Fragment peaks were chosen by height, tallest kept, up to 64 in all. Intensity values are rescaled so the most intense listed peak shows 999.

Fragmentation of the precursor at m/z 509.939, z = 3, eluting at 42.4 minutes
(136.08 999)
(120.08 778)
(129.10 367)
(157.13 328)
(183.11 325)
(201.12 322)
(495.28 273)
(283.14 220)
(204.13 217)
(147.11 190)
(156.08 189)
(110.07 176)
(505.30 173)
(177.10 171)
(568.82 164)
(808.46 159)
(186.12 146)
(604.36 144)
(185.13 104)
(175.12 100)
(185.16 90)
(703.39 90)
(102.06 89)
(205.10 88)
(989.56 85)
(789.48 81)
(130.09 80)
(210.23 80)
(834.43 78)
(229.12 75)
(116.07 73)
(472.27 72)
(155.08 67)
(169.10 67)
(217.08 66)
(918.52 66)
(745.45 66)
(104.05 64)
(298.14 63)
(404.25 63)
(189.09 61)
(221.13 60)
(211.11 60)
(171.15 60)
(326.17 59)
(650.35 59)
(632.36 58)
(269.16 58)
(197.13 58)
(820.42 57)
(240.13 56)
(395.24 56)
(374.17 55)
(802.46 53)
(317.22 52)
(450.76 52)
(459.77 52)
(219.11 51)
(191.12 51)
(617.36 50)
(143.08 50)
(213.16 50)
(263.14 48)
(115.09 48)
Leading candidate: EVYFAEK(cam)VTSLGK
Match probability: 90%
PTMs: carbamidomethylation on K7
Monoisotopic mass: 1526.7981 Da
Cleavages seen: 11 of 12
Order not fixed by the main ion series: E1-V2
Fragment assignments:
a(1)	102.06
F immonium	120.08
y(1)-H2O	129.10
y(1)-NH3	130.09
Y immonium	136.08
y(1)	147.11
y(2)-H2O	186.12
int. TS	189.09
int. FA-CO	191.12
a(2)	201.12
y(2)	204.13
b(2)-H2O	211.11
int. FA	219.11
b(2)	229.12
int. VY	263.14
y(3)	317.22
b(3)-H2O	374.17
y(7)(2+)	395.24
y(4)	404.25
y(8)-H2O(2+)	450.76
y(8)(2+)	459.77
y(9)(2+)	495.28
y(5)	505.30
y(10)(2+)	568.82
y(6)	604.36
y(11)(2+)	650.35
y(7)	789.48
y(8)	918.52
y(9)	989.56

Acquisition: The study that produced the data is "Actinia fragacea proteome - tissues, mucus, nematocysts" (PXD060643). Sample species: Actinia fragacea. Proteins were digested with trypsin. The spectra come from Q Exactive HF, and fragmentation was by HCD.